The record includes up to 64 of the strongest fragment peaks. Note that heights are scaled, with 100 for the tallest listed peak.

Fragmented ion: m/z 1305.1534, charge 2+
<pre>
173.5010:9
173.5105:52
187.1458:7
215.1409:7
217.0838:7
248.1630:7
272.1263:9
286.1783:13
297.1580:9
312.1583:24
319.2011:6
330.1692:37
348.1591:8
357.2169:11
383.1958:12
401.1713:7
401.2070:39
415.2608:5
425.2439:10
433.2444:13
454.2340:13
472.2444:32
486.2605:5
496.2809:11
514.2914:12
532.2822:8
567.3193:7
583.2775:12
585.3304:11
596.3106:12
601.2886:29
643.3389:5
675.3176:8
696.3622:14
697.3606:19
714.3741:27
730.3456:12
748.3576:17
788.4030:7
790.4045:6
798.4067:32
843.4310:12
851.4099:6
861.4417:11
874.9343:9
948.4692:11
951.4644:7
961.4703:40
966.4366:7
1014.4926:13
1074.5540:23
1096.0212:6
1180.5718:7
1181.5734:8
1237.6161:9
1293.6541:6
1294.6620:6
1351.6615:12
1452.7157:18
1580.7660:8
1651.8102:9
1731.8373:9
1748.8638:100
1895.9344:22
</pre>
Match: IDTLAAEFPAQTNYLYTTYNATK (98%)
Mods: none
Formula: C119H177N27O39
Mass error: +8.6 ppm
Cleavages seen: 18 of 22
Observed mass: 2608.292 Da
Ion assignments: internal-TL-CO = 187.1458; internal-TL = 215.1409; internal-DT = 217.0838; y2 = 248.1630; internal-AAE = 272.1263; internal-TLA = 286.1783; internal-PAQ = 297.1580; b3-H2O = 312.1583; y3 = 319.2011; b3 = 330.1692; internal-AEF = 348.1591; internal-TLAA = 357.2169; internal-DTLA = 401.2070; b4-H2O = 425.2439; y4 = 433.2444; b5-H2O = 496.2809; b5 = 514.2914; b6-H2O = 567.3193; b6 = 585.3304; y5 = 596.3106; internal-PAQTNY = 675.3176; b7-H2O = 696.3622; y6 = 697.3606; b7 = 714.3741; y7 = 798.4067; b8-H2O = 843.4310; b8 = 861.4417; y15 2+ = 874.9343; y16 2+ = 948.4692; y8 = 961.4703; y9 = 1074.5540; y10 = 1237.6161; y11 = 1351.6615; y12 = 1452.7157; y13 = 1580.7660; y14 = 1651.8102; y15-NH3 = 1731.8373; y15 = 1748.8638; y16 = 1895.9344

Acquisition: Material from Saccharomyces cerevisiae was analysed. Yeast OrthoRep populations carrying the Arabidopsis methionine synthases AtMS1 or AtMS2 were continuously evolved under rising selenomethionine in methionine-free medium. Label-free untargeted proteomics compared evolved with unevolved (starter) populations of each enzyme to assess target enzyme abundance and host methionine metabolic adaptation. Experimental condition: method: nano C18 LC, Orbitrap Fusion DDA, label-free. Digested with trypsin. The data were collected using HCD fragmentation.